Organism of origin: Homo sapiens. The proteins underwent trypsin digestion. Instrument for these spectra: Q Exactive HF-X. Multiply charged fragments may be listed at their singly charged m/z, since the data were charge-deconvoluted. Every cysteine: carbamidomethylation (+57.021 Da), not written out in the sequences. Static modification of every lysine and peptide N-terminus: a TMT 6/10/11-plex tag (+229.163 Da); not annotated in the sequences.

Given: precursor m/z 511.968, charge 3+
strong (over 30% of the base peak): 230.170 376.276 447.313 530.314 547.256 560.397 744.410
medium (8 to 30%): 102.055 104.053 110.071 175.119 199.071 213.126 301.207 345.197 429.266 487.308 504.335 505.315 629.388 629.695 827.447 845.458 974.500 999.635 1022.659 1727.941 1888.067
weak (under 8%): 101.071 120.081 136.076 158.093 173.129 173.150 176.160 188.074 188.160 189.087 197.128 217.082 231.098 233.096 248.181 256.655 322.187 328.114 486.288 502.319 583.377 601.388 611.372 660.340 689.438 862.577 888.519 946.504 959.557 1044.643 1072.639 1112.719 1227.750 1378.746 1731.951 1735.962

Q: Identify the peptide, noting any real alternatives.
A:
1. AQTVDTEIAK | 99%

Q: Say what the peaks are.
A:
- Q immonium, 101.071
- E immonium, 102.055
- DT-CO internal, 189.087
- DT-H2O internal, 199.071
- DT internal, 217.082
- whole tag, 230.170
- TE internal, 231.098
- b1, 301.207
- y1, 376.276
- b2, 429.266
- y2, 447.313
- a3, 502.319
- b3, 530.314
- y3, 560.397
- a4, 601.388
- b4-H2O, 611.372
- b4, 629.388
- y4, 689.438
- b5, 744.410
- b6-H2O, 827.447
- b6, 845.458
- a7, 946.504
- b7, 974.500

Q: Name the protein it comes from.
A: Serine/threonine-protein phosphatase 4 regulatory subunit 1 (PPP4R1, Q8TF05), residues 634 to 643.